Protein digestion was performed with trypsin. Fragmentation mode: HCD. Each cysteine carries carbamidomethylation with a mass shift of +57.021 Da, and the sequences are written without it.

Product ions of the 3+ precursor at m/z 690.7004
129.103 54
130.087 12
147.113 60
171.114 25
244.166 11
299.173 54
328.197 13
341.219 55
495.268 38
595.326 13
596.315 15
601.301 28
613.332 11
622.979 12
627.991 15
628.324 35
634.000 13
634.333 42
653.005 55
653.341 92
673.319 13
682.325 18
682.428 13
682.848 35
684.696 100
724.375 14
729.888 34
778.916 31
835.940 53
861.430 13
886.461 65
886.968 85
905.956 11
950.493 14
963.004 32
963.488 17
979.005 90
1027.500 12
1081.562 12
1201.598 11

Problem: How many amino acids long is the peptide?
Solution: Length: 18 residues.

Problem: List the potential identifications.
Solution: IGQTNVQKPDKHEGFMLK
Posterior probability: 0.99

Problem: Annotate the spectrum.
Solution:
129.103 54 y1-H2O
130.087 12 y1-NH3
147.113 60 y1
171.114 25 b2
244.166 11 unassigned
299.173 54 b3
328.197 13 unassigned
341.219 55 unassigned
495.268 38 y8++
595.326 13 y5
596.315 15 b6-NH3
601.301 28 y10++
613.332 11 b6
622.979 12 unassigned
627.991 15 unassigned
628.324 35 unassigned
634.000 13 y16+++
634.333 42 unassigned
653.005 55 y17+++
653.341 92 y17+++ isotope
673.319 13 unassigned
682.325 18 unassigned
682.428 13 unassigned
682.848 35 unassigned
684.696 100 p-H2O+++
724.375 14 y6
729.888 34 unassigned
778.916 31 y13++
835.940 53 y14++
861.430 13 y7
886.461 65 y15++
886.968 85 y15++ isotope
905.956 11 b16++
950.493 14 y16++
963.004 32 unassigned
963.488 17 unassigned
979.005 90 y17++
1027.500 12 unassigned
1081.562 12 b10
1201.598 11 y10